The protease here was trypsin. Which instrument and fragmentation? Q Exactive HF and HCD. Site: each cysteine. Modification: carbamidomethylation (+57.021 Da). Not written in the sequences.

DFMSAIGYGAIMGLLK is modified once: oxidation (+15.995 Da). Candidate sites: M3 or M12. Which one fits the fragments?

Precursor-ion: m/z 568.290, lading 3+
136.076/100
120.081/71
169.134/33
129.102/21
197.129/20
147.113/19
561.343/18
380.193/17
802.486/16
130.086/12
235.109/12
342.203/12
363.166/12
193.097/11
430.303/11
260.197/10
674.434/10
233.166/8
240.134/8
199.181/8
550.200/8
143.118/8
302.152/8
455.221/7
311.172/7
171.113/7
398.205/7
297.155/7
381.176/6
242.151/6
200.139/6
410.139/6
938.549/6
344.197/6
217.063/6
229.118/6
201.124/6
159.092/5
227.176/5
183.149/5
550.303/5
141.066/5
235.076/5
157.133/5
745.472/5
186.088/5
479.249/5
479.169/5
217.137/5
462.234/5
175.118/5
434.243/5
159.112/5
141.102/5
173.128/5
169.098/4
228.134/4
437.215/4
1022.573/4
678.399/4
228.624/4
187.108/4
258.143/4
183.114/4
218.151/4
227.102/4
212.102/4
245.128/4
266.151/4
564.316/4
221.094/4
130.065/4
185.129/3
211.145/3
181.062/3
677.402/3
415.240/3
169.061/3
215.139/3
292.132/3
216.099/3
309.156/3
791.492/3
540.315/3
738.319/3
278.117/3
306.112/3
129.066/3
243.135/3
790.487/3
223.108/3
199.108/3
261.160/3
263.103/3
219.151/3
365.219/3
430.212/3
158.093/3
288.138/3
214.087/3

y5 at 561.343, y6 at 674.434 and y8 at 802.486 can be matched with the modification on M3, but not with it on M12. M3 is the site: DFM[+15.9949]SAIGYGAIMGLLK.

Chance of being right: 99%
Annotation:
* 120.081 = imm(F)
* 129.102 = y1-18
* 130.086 = y1-17
* 136.076 = imm(Y)
* 147.113 = y1
* 235.109 = a2
* 242.151 = int(AIG)
* 260.197 = y2
* 263.103 = b2
* 292.132 = int(YGA)
* 302.152 = int(IMG)
* 306.112 = int(M[+15.9949]SA)
* 410.139 = b3
* 415.240 = int(IMGL)
* 430.303 = y4
* 550.200 = b5-18
* 561.343 = y5
* 674.434 = y6
* 738.319 = b7
* 745.472 = y7
* 802.486 = y8
* 1022.573 = y10